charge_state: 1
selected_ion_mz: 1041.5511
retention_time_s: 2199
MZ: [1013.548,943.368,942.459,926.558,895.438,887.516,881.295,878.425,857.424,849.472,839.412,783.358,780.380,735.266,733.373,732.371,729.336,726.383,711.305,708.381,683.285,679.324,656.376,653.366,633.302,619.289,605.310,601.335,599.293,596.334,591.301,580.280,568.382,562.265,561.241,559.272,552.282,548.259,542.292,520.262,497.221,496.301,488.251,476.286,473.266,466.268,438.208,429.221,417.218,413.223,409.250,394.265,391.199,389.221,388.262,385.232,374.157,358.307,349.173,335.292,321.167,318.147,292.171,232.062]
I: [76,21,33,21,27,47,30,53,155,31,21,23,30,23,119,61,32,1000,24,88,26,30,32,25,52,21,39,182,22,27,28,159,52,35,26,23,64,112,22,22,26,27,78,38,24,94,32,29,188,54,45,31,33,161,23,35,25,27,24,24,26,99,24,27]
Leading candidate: AIMPYGVYK, secure, 99%
PTMs: none; Calculated monoisotopic mass: 1040.5365 Da; Cleavages seen: 7 of 8; Species: Homo sapiens; Neutral mass: 1040.544 Da
Fragment annotation: 292.171 (y2-H2O) | 318.147 (internal PYG) | 385.232 (a4) | 409.250 (y3) | 413.223 (b4) | 417.218 (internal PYGV) | 466.268 (y4) | 580.280 (internal PYGVY) | 605.310 (a6) | 633.302 (b6) | 726.383 (y6) | 732.371 (b7) | 857.424 (y7) | 895.438 (b8)

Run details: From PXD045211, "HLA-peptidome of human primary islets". Sample species: Homo sapiens. Conditions of this sample: material: pancreatic islets; clinical group: non-diabetic donor; treatment: none (untreated); extract: HLA class I-bound peptides (W6/32 immunoprecipitation). Enzyme field: none; sample not digested. MS instrument: timsTOF SCP.